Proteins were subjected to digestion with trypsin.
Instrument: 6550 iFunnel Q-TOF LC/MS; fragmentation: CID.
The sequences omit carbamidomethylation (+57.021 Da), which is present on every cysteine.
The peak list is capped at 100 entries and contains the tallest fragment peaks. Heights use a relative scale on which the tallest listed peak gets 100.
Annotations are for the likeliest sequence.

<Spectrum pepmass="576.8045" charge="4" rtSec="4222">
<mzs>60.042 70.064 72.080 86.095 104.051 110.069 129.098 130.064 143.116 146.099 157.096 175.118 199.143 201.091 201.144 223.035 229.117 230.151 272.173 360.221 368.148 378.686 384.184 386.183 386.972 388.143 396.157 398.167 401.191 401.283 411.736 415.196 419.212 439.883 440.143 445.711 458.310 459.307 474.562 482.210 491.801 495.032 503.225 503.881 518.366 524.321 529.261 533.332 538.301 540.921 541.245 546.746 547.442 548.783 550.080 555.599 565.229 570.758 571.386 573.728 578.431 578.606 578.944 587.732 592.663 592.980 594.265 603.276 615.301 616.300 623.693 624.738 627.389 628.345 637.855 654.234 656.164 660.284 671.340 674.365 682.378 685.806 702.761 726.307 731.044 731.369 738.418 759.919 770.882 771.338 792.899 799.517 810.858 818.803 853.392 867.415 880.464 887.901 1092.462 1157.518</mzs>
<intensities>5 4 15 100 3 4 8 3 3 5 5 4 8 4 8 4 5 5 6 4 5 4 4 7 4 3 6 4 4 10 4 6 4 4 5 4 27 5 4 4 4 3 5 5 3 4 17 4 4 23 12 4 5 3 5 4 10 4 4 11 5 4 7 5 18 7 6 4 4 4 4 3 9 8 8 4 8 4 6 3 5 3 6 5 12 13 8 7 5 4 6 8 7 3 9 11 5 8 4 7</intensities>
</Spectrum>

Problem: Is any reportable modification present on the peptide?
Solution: Negative.

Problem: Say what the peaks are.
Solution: {"Imm-L/I": 86.095, "Imm-H": 110.069, "a2+": 143.116, "y1+": 175.118, "y3++": 201.144, "y3+": 401.283, "b7++": 415.196, "y4+": 458.310, "b5+": 529.261, "y13+++": 538.301, "b13+++": 540.921, "y5+": 571.386, "b14+++": 578.606, "b14+++ M+1": 578.944, "y14+++": 592.663, "b15+++": 616.300, "y18+++": 731.044, "y12++": 738.418, "y7+": 799.517, "b13++": 810.858, "b14++": 867.415}

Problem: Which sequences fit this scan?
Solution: LGDKDYHLYREDDILGILR [0.99]

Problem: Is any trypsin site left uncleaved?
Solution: The enzyme failed to cut after K4 and R10, giving a count of 2.

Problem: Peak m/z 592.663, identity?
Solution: Ion y14+++ is the peak at m/z 592.663: the last 14 residues (YHLYREDDILGILR), charge 3+.

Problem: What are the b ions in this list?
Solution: b5, b7, b13, b14 and b15.

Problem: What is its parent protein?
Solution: Protein groES (L484_013551, W9R2W1, Morus notabilis), residues 78 to 96.